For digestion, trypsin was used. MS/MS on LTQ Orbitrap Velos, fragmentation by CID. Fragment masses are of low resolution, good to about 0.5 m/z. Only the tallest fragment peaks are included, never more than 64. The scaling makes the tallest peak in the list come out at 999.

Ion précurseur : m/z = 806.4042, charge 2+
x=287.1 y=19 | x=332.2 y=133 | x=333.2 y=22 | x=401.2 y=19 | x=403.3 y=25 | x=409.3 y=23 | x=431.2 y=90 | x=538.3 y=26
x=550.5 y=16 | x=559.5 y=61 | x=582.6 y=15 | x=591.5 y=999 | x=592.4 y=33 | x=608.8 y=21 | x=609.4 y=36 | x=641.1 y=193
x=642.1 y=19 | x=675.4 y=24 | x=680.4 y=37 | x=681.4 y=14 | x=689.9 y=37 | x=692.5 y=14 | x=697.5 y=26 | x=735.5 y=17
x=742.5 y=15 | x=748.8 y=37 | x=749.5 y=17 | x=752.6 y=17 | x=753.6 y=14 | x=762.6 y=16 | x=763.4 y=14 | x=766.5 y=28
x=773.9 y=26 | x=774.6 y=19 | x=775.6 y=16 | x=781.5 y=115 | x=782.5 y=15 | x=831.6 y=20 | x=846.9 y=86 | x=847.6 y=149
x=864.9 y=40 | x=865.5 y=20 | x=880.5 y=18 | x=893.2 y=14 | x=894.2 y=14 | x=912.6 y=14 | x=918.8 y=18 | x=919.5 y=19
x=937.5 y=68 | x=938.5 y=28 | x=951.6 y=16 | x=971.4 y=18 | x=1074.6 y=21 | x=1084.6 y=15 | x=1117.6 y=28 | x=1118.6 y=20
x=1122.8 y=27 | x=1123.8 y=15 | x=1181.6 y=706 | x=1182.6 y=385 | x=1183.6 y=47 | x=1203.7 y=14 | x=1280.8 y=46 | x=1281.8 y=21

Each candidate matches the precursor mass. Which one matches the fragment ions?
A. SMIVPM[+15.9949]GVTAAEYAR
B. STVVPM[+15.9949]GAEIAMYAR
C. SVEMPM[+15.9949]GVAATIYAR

A - SMIVPM[+15.9949]GVTAAEYAR. In terms of matched b and y ions, the counts are 20 for A, 3 for B and 7 for C.

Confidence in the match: strong
Marked peaks: 591.5 is y11 2+; 1181.6 is y11; 1182.6 is y11 M+1; 641.1 is y12 2+; 332.2 is b3; 781.5 is y7; 431.2 is b4; 937.5 is y9; 1280.8 is y12; 680.4 is y6; 609.4 is y5; 938.5 is y9 M+1; 538.3 is y4; 697.5 is y13 2+; 403.3 is a4; 675.4 is b6; 409.3 is y3; 1281.8 is y12 M+1; 1074.6 is b11; 831.6 is b8; 782.5 is y7 M+1; 681.4 is y6 M+1; 1203.7 is b12